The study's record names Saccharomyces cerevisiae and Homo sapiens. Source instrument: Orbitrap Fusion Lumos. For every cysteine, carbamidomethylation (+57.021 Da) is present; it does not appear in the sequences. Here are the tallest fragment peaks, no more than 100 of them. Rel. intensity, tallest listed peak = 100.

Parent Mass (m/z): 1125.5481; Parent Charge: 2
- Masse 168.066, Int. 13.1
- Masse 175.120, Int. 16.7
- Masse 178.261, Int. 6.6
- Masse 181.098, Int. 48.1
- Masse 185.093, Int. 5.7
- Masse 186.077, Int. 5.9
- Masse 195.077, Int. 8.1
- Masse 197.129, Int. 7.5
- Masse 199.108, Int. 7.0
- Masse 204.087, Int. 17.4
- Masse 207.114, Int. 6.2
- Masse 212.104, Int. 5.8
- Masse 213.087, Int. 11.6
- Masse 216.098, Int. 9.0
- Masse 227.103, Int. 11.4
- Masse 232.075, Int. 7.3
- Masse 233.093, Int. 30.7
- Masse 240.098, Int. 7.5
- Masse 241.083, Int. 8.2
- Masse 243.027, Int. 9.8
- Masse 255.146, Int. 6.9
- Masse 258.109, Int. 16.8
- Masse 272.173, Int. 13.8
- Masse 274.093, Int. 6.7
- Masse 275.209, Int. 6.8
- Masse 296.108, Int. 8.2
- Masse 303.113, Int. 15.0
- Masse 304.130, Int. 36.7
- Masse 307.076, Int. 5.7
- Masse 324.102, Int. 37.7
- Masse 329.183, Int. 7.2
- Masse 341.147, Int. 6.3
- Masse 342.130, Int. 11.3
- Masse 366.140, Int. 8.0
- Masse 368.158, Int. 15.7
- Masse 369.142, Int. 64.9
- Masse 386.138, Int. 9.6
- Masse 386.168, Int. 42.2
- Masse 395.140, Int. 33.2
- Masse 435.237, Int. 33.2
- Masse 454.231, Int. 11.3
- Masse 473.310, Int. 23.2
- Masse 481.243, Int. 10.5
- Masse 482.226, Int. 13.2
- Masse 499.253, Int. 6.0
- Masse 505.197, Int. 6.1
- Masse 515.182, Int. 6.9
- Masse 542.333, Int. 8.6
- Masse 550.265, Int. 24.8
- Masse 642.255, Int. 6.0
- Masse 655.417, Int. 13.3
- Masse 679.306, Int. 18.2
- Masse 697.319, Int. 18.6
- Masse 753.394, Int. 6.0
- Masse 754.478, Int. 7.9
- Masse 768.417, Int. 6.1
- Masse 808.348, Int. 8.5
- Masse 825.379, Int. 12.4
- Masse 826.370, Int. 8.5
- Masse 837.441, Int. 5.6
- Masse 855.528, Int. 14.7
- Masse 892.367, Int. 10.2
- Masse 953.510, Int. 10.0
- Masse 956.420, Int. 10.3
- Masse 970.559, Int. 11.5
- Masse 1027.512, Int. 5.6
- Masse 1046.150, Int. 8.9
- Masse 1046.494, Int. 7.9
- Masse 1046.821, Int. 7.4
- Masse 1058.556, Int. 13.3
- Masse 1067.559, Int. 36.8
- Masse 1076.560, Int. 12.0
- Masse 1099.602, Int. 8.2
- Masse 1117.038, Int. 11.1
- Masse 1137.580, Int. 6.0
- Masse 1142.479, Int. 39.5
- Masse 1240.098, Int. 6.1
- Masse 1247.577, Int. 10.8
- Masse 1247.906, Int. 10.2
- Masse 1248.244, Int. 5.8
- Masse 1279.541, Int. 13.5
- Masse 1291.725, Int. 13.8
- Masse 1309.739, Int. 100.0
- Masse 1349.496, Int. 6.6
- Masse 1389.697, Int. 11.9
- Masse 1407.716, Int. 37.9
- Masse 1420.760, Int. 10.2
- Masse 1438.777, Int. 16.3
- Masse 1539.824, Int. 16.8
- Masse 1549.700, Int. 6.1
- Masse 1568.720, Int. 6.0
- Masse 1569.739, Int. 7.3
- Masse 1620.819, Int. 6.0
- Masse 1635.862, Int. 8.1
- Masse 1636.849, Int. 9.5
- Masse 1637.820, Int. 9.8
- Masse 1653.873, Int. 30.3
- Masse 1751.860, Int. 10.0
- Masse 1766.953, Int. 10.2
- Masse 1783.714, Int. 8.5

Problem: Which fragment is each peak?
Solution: 275.209 (y2 +KK) | 473.310 (y4 +PT) | 753.394 (y6 +LS(ph)) | 953.510 (y8 +TV) | 1407.716 (y12) | 1637.820 (y14 +TE) | 1751.860 (y15 +N) | 258.109 (b2 +QE) | 386.168 (b3 +Q) | 499.253 (b4 +I) | 542.333 (y5-H3PO4) | 655.417 (y6-H3PO4) | 754.478 (y7-H3PO4) | 855.528 (y8-H3PO4) | 970.559 (y9-H3PO4) | 1099.602 (y10-H3PO4) | 1309.739 (y12-H3PO4) | 1389.697 (y12-H2O) | 1438.777 (y13-H3PO4) | 1539.824 (y14-H3PO4) | 1653.873 (y15-H3PO4) | 1766.953 (y16-H3PO4) | 240.098 (b2-H2O) | 241.083 (b2-NH3) | 368.158 (b3-H2O) | 369.142 (b3-NH3) | 481.243 (b4-H2O) | 482.226 (b4-NH3) | 697.319 (b6-NH3) | 825.379 (b7-H2O) | 1076.560 (precursor-H3PO4++) | 1117.038 (precursor-NH3++) | 181.098 (internal PT-H2O) | 199.108 (internal PT) | 216.098 (internal NT) | 227.103 (internal EP) | 329.183 (internal INT) | 826.370 (b7-H2O 13C)

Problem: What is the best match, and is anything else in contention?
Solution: QEQINTEPLEDTVLS(ph)PTKK
Confidence in the match: high

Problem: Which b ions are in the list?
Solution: b2, b3 and b4.